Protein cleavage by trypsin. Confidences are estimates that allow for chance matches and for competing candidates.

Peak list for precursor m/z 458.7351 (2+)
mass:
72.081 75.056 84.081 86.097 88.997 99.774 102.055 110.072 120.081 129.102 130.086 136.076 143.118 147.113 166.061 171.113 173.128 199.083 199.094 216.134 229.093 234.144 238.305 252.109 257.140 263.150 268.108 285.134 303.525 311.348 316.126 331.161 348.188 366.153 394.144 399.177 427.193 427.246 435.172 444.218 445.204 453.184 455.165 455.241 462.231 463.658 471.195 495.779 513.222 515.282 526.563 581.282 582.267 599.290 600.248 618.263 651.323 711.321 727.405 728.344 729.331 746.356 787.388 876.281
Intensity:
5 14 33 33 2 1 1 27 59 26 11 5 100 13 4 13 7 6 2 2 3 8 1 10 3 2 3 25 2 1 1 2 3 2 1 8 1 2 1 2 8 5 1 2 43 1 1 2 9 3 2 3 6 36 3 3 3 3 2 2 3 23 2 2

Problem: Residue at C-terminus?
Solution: Lysine, symbol K.

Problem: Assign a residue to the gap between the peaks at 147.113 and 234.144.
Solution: Peak-to-peak difference 87.031; matches serine (S), residue mass 87.032.

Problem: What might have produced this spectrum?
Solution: GIFHNNSK
Match confidence: confident, 99%

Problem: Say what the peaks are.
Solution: 147.11 y1 +K; 234.14 y2 +S; 348.19 y3 +N; 462.23 y4 +N; 599.29 y5 +H; 746.36 y6 +F; 171.11 b2 +GI; 455.24 b4 +FH; 129.10 y1-H2O; 130.09 y1-NH3; 216.13 y2-H2O; 331.16 y3-NH3; 444.22 y4-H2O; 445.20 y4-NH3; 581.28 y5-H2O; 582.27 y5-NH3; 728.34 y6-H2O; 729.33 y6-NH3; 143.12 a2; 427.25 a4; 229.09 internal NN; 252.11 internal HN; 257.14 internal FH-CO; 285.13 internal FH; 316.13 internal NNS; 366.15 internal HNN; 399.18 internal FHN; 453.18 internal HNNS; 513.22 internal FHNN; 84.08 Imm-K-NH3; 86.10 Imm-L/I; 110.07 Imm-H; 120.08 Imm-F

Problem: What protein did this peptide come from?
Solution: Taurocyamine kinase (Smp_194770, P16641), residues 599 to 606 (shared; other genes: 1).

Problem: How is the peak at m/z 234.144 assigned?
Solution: The peak at m/z 234.144 comes from y2, that is, the last 2 residues (SK), charge 1+.